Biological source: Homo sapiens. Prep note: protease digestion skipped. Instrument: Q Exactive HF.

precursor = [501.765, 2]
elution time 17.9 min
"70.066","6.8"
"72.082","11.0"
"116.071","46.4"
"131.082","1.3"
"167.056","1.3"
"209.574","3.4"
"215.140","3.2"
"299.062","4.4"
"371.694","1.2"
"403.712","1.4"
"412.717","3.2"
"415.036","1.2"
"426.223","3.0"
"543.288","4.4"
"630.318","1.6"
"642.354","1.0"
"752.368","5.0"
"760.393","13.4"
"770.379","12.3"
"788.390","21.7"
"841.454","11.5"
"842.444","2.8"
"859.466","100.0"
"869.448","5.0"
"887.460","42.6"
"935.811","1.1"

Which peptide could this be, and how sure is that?
- REKESSAVP | 99%

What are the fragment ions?
immonium P	70.066
immonium V	72.082
y1	116.071
y2	215.140
b4	543.288
b5	630.318
a7	760.393
b7-18	770.379
b7	788.390
a8	859.466
b8-18	869.448
b8	887.460

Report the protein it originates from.
GRIP1-associated protein 1 (GRIPAP1, Q4V328), residues 677 to 685.

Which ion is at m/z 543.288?
m/z 543.288 corresponds to b4, i.e. the first 4 residues (REKE), charge 1+.

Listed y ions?
y1 and y2.

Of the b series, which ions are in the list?
b4, b5, b7 and b8.